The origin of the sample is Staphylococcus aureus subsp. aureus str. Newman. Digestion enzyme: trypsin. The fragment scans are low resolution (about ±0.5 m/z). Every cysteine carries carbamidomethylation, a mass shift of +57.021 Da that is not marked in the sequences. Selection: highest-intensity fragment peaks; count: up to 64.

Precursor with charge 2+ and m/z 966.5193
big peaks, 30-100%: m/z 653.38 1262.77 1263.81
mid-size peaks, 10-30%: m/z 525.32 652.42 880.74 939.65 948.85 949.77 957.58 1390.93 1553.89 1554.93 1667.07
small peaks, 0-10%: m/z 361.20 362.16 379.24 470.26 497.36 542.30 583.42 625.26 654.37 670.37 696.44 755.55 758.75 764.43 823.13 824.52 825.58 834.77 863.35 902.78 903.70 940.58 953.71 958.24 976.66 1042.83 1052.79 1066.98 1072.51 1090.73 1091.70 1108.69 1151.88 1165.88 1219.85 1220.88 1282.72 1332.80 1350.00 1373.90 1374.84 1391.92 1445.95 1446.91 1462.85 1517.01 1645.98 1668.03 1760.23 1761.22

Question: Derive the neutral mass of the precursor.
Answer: 1931.024 Da, where the mass equals 2 times (m/z − 1.00728).

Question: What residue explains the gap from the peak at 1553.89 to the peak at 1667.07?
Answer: Peak-to-peak difference 113.18; matches leucine or isoleucine (L/I), residue mass 113.08.

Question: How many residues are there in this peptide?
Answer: It contains 16 residues.

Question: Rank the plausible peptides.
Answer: QHIYQPLIDQLLAEDK(+8.01)
P(correct): 99%

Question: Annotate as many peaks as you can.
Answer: y4 (470.26), y5 (583.42), y6 (696.44), y7 (824.52), y8 (939.65), y11 (1262.77), y12 (1390.93), y13 (1553.89), y14 (1667.07), y15^2+ (902.78), b3 (379.24), b4 (542.30), b5 (670.37), b9 (1108.69), b12 (1462.85), b3-18 (361.20), b3-17 (362.16), b4-17 (525.32), b5-18 (652.42), b5-17 (653.38), b7-17 (863.35), b8-17 (976.66), b9-18 (1090.73), b9-17 (1091.70), b11-17 (1332.80), b12-17 (1445.95), b13-17 (1517.01), b14-17 (1645.98), b15-18^2+ or b7 (880.74), parent-18^2+ (957.58), b5-17 iso1 (654.37), y7 iso1 (825.58), y8 iso1 (940.58), y11 iso1 (1263.81), y12 iso1 (1391.92), b12-17 iso1 (1446.91), y13 iso1 (1554.93), y14 iso1 (1668.03)

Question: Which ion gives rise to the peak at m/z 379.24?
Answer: That's b3 at m/z 379.24, in other words the first 3 residues (QHI), charge 1+.

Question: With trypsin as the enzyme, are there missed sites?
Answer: None present.